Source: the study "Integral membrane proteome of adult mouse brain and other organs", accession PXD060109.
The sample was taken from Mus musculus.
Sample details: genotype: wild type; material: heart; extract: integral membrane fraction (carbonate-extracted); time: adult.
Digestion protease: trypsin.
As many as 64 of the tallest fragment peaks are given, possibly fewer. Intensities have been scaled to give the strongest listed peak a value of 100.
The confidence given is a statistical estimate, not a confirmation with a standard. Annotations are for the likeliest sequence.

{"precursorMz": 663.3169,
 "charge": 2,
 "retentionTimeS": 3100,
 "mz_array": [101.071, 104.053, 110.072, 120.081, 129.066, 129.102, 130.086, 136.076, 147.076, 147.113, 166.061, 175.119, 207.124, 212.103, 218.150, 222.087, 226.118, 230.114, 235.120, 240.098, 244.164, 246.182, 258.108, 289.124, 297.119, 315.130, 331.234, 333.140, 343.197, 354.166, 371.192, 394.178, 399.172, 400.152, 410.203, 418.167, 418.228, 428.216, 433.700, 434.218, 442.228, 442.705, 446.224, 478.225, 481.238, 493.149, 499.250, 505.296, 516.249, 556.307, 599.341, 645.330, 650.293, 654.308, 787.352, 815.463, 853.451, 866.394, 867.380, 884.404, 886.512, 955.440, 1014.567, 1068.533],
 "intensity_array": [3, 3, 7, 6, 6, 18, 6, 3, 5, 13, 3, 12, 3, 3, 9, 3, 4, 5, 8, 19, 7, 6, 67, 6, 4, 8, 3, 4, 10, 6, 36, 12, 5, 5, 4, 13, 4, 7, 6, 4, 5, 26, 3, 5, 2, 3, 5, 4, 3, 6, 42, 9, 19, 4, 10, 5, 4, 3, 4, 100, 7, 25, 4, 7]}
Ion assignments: 101.07 (Q immonium), 104.05 (M immonium), 110.07 (H immonium), 175.12 (y1), 207.12 (internal-PH-CO), 230.11 (a2), 235.12 (internal-PH), 240.10 (b2-H2O), 258.11 (b2), 343.20 (a3), 354.17 (b3-NH3), 371.19 (b3), 394.18 (y6++), 433.70 (y7-H2O++), 434.22 (y3), 442.23 (b4), 442.71 (y7++), 478.23 (y8++), 650.29 (y5), 654.31 (precursor-H2O++), 787.35 (y6), 866.39 (y7-H2O), 867.38 (y7-NH3), 884.40 (y7), 955.44 (y8), 1068.53 (y9)
Putative IDs:
- [Formyl]-TQLAPHSEQMR (85%)
- T[Formyl]QLAPHSEQMR (5%)
Modifications: formylation on the N-terminus
Chemical formula: C54H88N18O19S
Matched intensity: 62%
Observed mass: 1324.619 Da
Residues whose order the peaks leave open: T1-Q2, S7-E8, Q9-M10